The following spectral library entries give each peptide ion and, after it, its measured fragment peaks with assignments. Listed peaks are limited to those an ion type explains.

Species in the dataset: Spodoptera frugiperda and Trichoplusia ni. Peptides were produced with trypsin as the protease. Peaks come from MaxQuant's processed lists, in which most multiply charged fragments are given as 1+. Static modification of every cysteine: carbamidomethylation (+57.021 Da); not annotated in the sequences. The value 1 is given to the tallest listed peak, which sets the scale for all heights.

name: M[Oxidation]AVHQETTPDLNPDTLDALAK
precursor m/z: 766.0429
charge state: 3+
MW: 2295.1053
110.072; 0.15 <H immonium>
129.102; 0.17 <y(1)-H2O>
130.087; 0.10 <y(1)-NH3>
147.113; 0.17 <y(1)>
157.133; 0.04 <internal AL-CO>
185.092; 0.15 <internal PD-CO>
185.128; 0.04 <internal AL>
200.139; 0.04 <y(2)-H2O>
201.123; 0.05 <y(2)-NH3>
212.104; 0.03 <internal NP>
213.087; 0.66 <internal PD>
215.140; 0.03 <internal TL>
218.150; 0.12 <y(2)>
219.080; 0.04 <b(2)>
228.134; 0.06 <internal LN>
229.118; 0.04 <internal DL>
266.126; 0.06 <internal HQ>
296.125; 0.06 <internal TPD-H2O>
300.156; 0.04 <internal TTP>
314.134; 0.14 <internal TPD>
318.148; 0.05 <b(3)>
326.172; 0.11 <internal PDL>
331.234; 0.06 <y(3)>
391.206; 0.04 <b(4)-CH4SO>
402.272; 0.16 <y(4)>
427.221; 0.05 <internal TPDL>
440.214; 0.19 <internal PDLN>
455.208; 0.11 <b(4)>
517.300; 0.12 <y(5)>
519.268; 0.04 <b(5)-CH4SO>
542.248; 0.13 <internal PDTLD>
583.266; 0.11 <b(5)>
630.386; 0.05 <y(6)>
648.310; 0.06 <b(6)-CH4SO>
712.309; 0.13 <b(6)>
731.437; 0.18 <y(7)>
795.345; 0.15 <b(7)-H2O>
813.353; 0.09 <b(7)>
846.457; 0.18 <y(8)>
850.407; 0.07 <b(8)-CH4SO>
896.392; 0.37 <b(8)-H2O>
914.405; 0.27 <b(8)>
925.502; 0.11 <y(9)-H2O>
943.511; 1.00 <y(9)>
1057.555; 0.10 <y(10)>
1062.483; 0.05 <b(10)-CH4SO>
1126.483; 0.24 <b(10)>
1239.569; 0.08 <b(11)>
1353.615; 0.04 <b(12)>
//
Reliability: 0.99

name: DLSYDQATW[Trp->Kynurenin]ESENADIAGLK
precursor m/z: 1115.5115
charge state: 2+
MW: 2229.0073
129.102; 0.32 <y(1)-H2O>
130.086; 0.24 <y(1)-NH3>
136.076; 0.70 <Y immonium>
145.097; 0.10 <internal AT-CO>
147.113; 0.49 <y(1)>
155.081; 0.13 <internal AT-H2O>
173.092; 0.39 <internal AT>
185.128; 0.11 <internal IA>
186.087; 0.05 <internal NA>
200.102; 0.16 <internal QA>
201.123; 0.64 <a(2)>
216.098; 0.09 <internal DQ-CO>
223.108; 0.41 <internal SY-CO>
229.118; 0.70 <b(2)>
242.149; 0.09 <internal IAG>
244.093; 0.38 <internal DQ>
251.103; 0.45 <internal SY>
279.098; 0.22 <internal YD>
298.139; 0.64 <b(3)-H2O>
315.130; 0.23 <internal DQA>
316.150; 0.49 <b(3)>
317.218; 0.69 <y(3)>
366.129; 0.46 <internal SYD>
388.255; 1.00 <y(4)>
461.204; 0.17 <b(4)-H2O>
501.340; 0.68 <y(5)>
508.204; 0.06 <internal TW[Trp->Kynurenin]ES>
594.239; 0.17 <b(5)>
616.368; 0.45 <y(6)>
687.401; 0.19 <y(7)>
775.318; 0.07 <b(7)-H2O>
801.445; 0.34 <y(8)>
930.497; 0.20 <y(9)>
1017.519; 0.73 <y(10)>
1128.542; 0.24 <y(11)-H2O>
1146.564; 0.58 <y(11)>
1336.640; 0.40 <y(12)>
1437.688; 0.77 <y(13)>
1508.722; 0.20 <y(14)>
//
Reliability: 0.90